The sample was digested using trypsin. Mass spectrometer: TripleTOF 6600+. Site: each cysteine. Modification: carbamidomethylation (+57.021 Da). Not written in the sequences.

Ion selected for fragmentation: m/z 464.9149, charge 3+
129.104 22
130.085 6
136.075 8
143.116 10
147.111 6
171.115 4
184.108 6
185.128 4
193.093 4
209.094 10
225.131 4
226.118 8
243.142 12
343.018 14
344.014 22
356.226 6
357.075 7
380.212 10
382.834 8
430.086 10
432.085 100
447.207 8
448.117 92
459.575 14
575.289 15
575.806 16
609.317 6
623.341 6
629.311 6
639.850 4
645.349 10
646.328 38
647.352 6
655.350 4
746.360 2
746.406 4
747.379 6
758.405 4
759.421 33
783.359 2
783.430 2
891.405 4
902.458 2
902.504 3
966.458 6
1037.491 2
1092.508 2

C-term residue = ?
Lysine [K].

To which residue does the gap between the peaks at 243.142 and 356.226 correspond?
They sit 113.084 apart, and that matches leucine or isoleucine (L/I) (residue mass 113.084).

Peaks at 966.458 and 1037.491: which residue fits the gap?
A gap of 71.033 fits alanine (A), residue mass 71.037.

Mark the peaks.
147.111 y1 +K, 645.349 y5, 966.458 y8 +GYT, 1037.491 y9 +A, 575.806 y10++ +I, 639.850 y11++ +K, 243.142 b2 +NK, 356.226 b3 +I, 647.352 b6 +AGY, 130.085 y1-NH3, 225.131 b2-H2O, 226.118 b2-NH3, 136.075 immonium Y

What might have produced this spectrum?
NKIAGYTTHLM(ox)K
Estimated confidence: 99%

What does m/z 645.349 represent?
Ion y5 is the peak at m/z 645.349: the last 5 residues (THLMK), charge 1+.

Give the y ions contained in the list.
y1, y5, y8, y9, y10 and y11.

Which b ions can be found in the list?
b2, b3 and b6.